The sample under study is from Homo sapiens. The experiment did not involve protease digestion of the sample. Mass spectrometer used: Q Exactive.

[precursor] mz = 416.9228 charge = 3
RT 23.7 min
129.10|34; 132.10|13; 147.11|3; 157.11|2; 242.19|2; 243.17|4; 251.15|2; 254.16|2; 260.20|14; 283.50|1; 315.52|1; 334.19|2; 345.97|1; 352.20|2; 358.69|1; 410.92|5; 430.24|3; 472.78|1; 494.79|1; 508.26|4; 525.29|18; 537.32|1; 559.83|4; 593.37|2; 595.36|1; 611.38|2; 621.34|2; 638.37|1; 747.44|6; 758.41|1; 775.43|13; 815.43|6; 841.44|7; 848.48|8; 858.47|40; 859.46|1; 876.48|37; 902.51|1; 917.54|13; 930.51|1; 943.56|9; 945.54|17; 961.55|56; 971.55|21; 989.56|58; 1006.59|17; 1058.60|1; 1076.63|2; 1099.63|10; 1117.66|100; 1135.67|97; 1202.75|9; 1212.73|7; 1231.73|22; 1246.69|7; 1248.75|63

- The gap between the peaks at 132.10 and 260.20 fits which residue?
  Measured gap 128.10 versus residue mass 128.09: a match to lysine (K).

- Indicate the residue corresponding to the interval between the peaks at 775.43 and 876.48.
  The distance between the peaks is 101.05, which fits the residue mass of threonine (T), 101.05.

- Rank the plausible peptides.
  RPRDIHTIKI
Reliability: 99%

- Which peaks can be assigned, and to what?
  y1+ (132.10), y2-H2O+ (242.19), y2-NH3+ (243.17), internal-IH (251.15), b2+ (254.16), y2+ (260.20), internal-IHT-H2O (334.19), internal-IHT (352.20), precursor-H2O+++ (410.92), b4-NH3+ (508.26), b4+ (525.29), y5-H2O+ (593.37), y5+ (611.38), b5-NH3+ (621.34), b5+ (638.37), a6+ (747.44), b6-NH3+ (758.41), b6+ (775.43), a7+ (848.48), b7-H2O+ (858.47), b7+ (876.48), b8-H2O+ (971.55), b8+ (989.56), b9+ (1117.66), precursor+ (1248.75)

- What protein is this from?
  C2 domain-containing protein 3 (C2CD3, Q4AC94), residues 211 to 220.

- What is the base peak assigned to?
  Assignment for m/z 1117.66: b9+, i.e. the first 9 residues (RPRDIHTIK), charge 1+.

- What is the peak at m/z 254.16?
  For m/z 254.16, the assignment is b2+: the first 2 residues (RP), charge 1+.